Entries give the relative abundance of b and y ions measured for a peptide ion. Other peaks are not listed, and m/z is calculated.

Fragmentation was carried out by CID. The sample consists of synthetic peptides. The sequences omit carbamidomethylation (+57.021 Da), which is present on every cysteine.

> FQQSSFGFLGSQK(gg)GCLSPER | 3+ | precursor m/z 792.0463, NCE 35
276.134 23 b2
304.162 1 y2
401.214 21 y3
404.193 7 b3
488.246 22 y4
491.225 6 b4
530.764 7 y8²⁺
578.257 4 b5
594.793 3 y9²⁺
601.330 10 y5
638.309 11 y10²⁺
666.820 33 y11²⁺
723.362 22 y12²⁺
725.325 5 b6
761.361 11 y6
778.878 2 b13²⁺
782.347 5 b7
807.389 2 b14²⁺
818.383 36 y7
825.407 36 y14²⁺
887.404 3 b15²⁺
898.941 45 y15²⁺
929.415 4 b8
942.457 38 y16²⁺
943.946 17 b16²⁺
985.973 48 y17²⁺
1035.989 1 b18²⁺
1042.499 100 b9
1050.002 59 y18²⁺
1060.520 6 y8
1099.521 3 b10
1100.510 3 b19²⁺
1114.032 2 y19²⁺
1186.553 1 b11
1188.579 3 y9
1275.611 2 y10
1314.611 2 b12
1332.632 6 y11
1445.717 1 y12

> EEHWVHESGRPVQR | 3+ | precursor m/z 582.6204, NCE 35
356.714 2 y6²⁺
396.151 6 b3
400.230 40 y7²⁺
464.752 13 y8²⁺
499.299 9 y4
533.281 87 y9²⁺
582.815 6 y10²⁺
675.855 100 y11²⁺
681.299 4 b5
744.384 17 y12²⁺
786.371 4 b13²⁺
947.401 4 b7

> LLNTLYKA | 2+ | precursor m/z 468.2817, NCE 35
218.150 10 y2
227.175 33 b2
341.218 7 b3
355.198 3 y6²⁺
381.213 23 y3
411.740 1 y7²⁺
423.758 35 b7²⁺
442.266 9 b4
494.297 11 y4
555.350 14 b5
595.345 14 y5
709.388 100 y6
718.413 25 b6
822.472 6 y7
846.508 4 b7